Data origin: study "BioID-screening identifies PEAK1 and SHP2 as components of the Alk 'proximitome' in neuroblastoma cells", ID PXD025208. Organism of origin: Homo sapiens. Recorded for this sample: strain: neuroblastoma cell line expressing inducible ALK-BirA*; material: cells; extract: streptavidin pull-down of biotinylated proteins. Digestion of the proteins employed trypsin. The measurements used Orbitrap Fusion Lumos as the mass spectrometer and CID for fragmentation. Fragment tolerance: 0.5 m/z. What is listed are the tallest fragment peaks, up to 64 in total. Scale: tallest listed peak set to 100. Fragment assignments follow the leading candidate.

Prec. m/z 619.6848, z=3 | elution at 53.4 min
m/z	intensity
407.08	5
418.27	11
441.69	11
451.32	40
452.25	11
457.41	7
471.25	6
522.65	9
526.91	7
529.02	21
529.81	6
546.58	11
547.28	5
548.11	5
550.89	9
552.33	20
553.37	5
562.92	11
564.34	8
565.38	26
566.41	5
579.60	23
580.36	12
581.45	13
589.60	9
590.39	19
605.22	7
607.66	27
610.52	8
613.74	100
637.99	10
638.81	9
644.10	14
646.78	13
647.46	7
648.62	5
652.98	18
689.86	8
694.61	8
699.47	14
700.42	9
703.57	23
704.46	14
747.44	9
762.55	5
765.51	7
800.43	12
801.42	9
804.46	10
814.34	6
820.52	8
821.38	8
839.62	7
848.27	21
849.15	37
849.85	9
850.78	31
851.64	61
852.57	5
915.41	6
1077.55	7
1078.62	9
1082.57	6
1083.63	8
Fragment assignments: y1 +K[TMTpro] at 451.32; y4 +SLN at 765.51; y10++ at 703.57; b8++ at 590.39; y4-H2O at 747.44; b8-H2O++ at 581.45; y2 or b2 at 565.38; b9-H2O++ or y9-H2O++ at 637.99; y9++ or b9++ at 646.78; parent-H2O+++ at 613.74
Best hit: [TMTpro]-FLSHSTDSLNK[TMTpro]
Confidence: 98%
Modifications: a TMTpro tag on the N-terminus and a TMTpro tag on K11
Molecular formula: C70[13C]14H135N17[15N]4O25
Calculated monoisotopic mass: 1856.0289 Da
Precursor mass error: +2.0 ppm
Matched intensity: 29%
Cleavages seen: 4 of 10
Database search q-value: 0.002
Taxon: Homo sapiens
Observed mass: 1856.033 Da
Residues the ladder does not order: L2-D7, L9-N10